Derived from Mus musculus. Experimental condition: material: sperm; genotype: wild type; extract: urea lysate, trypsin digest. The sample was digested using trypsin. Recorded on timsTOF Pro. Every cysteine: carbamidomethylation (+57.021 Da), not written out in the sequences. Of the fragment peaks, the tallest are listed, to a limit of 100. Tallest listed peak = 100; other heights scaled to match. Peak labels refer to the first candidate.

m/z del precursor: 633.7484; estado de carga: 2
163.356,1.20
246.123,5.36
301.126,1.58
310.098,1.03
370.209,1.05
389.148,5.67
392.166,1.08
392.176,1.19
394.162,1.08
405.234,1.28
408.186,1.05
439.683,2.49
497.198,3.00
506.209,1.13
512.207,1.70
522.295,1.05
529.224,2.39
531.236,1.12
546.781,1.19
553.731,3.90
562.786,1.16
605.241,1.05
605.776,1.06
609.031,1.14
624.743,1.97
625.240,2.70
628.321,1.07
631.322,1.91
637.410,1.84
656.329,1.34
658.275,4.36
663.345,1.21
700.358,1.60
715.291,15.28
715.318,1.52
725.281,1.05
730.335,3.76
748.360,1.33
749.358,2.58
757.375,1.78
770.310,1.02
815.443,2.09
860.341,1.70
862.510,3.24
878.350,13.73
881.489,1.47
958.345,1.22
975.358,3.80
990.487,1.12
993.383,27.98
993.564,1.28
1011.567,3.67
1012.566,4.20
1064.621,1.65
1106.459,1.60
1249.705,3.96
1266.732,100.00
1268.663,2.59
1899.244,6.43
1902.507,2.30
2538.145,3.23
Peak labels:
* 392.176 = y3 +GCR
* 529.224 = y4 +H
* 658.275 = y5 +E
* 715.291 = y6 +G
* 878.350 = y7 +Y
* 439.683 = y7^2
* 993.383 = y8 +D
* 497.198 = y8^2
* 1106.459 = y9 +L
* 553.731 = y9^2
* 389.148 = b3 +CLD
* 512.207 = y4-NH3
* 860.341 = y7-H2O
* 975.358 = y8-H2O
* 246.123 = a2
* 624.743 = parent-H2O^2
* 625.240 = parent-NH3^2
First choice: CLDYGEHGCR (prob. 0.99)
Mods: only the fixed ones | Formula: C50H75N17O18S2 | Theoretical neutral mass: 1265.4917 Da | Matched intensity: 36% | Protein match: Glutathione S-transferase LANCL1 (Lancl1, O89112) | Species: Mus musculus | Observed mass: 1265.482 Da | Peptide ends: one end was not made by the enzyme | Order taken from the database: G8-R10